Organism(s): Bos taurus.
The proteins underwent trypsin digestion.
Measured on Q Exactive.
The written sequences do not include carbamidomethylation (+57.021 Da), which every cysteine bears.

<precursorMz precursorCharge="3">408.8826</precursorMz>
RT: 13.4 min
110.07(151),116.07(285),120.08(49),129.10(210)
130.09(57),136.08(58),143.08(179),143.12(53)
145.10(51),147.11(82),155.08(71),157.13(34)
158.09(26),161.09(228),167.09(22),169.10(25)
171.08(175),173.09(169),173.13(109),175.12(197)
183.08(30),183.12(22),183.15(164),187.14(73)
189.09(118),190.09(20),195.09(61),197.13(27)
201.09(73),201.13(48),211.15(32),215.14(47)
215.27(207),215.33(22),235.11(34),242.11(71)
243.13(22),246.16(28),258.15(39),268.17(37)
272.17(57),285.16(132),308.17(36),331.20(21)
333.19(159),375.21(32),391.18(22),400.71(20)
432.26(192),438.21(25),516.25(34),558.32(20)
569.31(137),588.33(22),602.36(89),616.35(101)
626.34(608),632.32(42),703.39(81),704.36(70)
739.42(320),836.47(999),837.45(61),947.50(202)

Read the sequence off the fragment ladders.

The precursor is at m/z 408.8826, its charge is 3+, and its neutral mass is 1223.626 Da.

y ladder (C-terminus first), start = water + proton (19.018):
y1 175.12: +156.10 = R
y2 246.16: +71.04 = A
y3 333.19: +87.03 = S
y4 432.26: +99.07 = V
y5 569.31: +137.05 = H
y6 626.34: +57.03 = G
y7 739.42: +113.08 = L/I
y8 836.47: +97.05 = P
MH+ minus the last y ion: 388.16 = a gap (residues unknown)

Sequence with mass gaps: <388.16>PLGHVSAR. L stands for leucine or isoleucine, which have the same mass.

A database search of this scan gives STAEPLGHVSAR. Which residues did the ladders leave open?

STAE weighs 388.159, for the gap of 388.16.
Whole peptide: calculated 1223.626 Da, measured 1223.626.

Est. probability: 99%
Labelled peaks:
imm H	110.07
internal TA-28	145.10
internal TA-18	155.08
y1-17	158.09
a2	161.09
internal GH-28	167.09
b2-18	171.08
internal TA	173.09
y1	175.12
internal AE-18	183.08
b2	189.09
internal GH	195.09
internal AE	201.09
b3-18	242.11
y2	246.16
internal PLG	268.17
y5^2+	285.16
y3	333.19
y4	432.26
y5	569.31
y6	626.34
y7	739.42
y8	836.47
y9-18	947.50